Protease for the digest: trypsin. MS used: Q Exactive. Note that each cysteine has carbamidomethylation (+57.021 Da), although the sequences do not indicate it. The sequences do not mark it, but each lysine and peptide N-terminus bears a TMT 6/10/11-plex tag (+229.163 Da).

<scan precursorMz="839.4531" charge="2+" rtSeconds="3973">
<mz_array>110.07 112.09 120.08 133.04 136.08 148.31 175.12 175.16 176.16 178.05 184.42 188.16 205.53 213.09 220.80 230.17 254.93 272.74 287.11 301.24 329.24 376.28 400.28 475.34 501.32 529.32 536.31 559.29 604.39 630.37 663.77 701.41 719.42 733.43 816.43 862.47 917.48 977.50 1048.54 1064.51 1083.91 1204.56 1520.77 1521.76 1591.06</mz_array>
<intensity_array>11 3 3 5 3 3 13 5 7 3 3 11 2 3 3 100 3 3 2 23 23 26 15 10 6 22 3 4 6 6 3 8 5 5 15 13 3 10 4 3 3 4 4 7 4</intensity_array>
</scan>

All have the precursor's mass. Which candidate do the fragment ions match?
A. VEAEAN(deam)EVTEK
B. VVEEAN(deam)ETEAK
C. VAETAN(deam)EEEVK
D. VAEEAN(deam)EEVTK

Option C, VAETAN(deam)EEEVK. b and y ion matches: 3 for A, 2 for B, 13 for C and 4 for D.

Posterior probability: 99%
Annotation:
230.17,cleaved tag
376.28,y1
329.24,b1
301.24,a1
529.32,b3
816.43,b6
400.28,b2
862.47,y5
475.34,y2
977.50,y6
701.41,b5
630.37,b4
604.39,y3
501.32,a3
733.43,y4
1048.54,y7